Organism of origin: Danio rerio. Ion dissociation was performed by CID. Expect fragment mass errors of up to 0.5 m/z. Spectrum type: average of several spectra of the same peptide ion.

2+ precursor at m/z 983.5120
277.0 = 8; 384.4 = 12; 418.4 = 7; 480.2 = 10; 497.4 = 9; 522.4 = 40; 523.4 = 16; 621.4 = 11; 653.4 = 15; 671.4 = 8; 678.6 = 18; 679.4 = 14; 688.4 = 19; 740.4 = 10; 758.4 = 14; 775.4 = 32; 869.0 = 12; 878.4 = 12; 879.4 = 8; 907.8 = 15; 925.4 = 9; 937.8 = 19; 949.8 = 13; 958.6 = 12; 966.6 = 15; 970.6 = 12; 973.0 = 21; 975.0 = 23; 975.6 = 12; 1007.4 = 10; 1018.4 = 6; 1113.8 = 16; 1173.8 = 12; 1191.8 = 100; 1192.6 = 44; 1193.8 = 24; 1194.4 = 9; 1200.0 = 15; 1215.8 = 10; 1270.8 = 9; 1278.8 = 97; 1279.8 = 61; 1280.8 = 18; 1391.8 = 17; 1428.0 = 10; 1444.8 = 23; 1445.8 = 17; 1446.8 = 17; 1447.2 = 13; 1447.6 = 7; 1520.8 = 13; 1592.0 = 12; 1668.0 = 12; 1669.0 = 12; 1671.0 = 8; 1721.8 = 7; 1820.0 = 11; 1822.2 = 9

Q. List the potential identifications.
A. NAIFEISPSETVGVFEVK [0.99]

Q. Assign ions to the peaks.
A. 522.4 y4 | 621.4 y5 | 678.6 y6 | 878.4 y8 | 1007.4 y9 | 1191.8 y11 | 1278.8 y12 | 1391.8 y13 | 1520.8 y14 | 1668.0 y15 | 688.4 b6 | 775.4 b7 | 1444.8 b14 | 1592.0 b15 | 1820.0 b17 | 671.4 b6-NH3 | 758.4 b7-NH3 | 1270.8 b12-H2O | 418.4 a4 | 523.4 y4 13C | 879.4 y8 13C | 1279.8 y12 13C | 1445.8 b14 13C | 1669.0 y15 13C

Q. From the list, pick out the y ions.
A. y4, y5, y6, y8, y9, y11, y12, y13, y14 and y15.

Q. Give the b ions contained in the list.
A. b6, b7, b14, b15 and b17.

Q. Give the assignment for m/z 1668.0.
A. The identity of the m/z 1668.0 peak is y15: the last 15 residues (FEISPSETVGVFEVK), charge 1+.

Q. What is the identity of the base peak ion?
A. The peak at m/z 1191.8 is y11: the last 11 residues (PSETVGVFEVK), charge 1+.